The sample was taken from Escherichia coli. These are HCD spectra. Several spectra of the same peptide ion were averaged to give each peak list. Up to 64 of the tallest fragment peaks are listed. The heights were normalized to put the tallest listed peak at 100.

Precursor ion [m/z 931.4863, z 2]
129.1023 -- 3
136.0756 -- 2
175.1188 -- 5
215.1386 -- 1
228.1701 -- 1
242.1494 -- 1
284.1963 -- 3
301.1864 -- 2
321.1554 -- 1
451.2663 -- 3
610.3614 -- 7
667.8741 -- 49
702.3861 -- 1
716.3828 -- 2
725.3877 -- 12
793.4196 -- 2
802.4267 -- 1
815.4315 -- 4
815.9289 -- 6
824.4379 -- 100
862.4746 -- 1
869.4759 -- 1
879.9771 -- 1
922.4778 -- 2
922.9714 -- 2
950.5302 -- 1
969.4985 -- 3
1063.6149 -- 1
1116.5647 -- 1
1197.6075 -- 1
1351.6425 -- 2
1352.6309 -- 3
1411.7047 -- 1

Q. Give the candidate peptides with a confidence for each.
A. VDPTN[Deamidated]DRLSALVEIYR
Estimated confidence: 99%
Other candidates: n/a

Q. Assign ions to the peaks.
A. {"y1": 175.12, "y3": 451.27, "y8": 950.53, "y9": 1063.61, "y10(2+)": 610.36, "y11(2+)": 667.87, "y12(2+)": 725.39, "y14(2+)": 824.44, "b13": 1411.70, "y2-NH3": 321.16, "y12-H2O(2+)": 716.38, "y14-H2O(2+)": 815.43, "y14-NH3(2+)": 815.93, "p-H2O(2+)": 922.48, "p-NH3(2+)": 922.97, "int(ALV)": 284.20, "immonium Y": 136.08}

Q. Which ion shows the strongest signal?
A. mz=824.4379; ion=y14(2+); description=the last 14 residues (PTNDRLSALVEIYR), charge 2+

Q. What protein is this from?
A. DNA-directed RNA polymerase subunit beta (rpoB, P0A8V2), residues 353 to 368.

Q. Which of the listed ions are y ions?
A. y1, y3, y8, y9, y10, y11, y12 and y14.

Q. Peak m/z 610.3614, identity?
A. At m/z 610.3614: y10(2+), corresponding to the last 10 residues (RLSALVEIYR), charge 2+.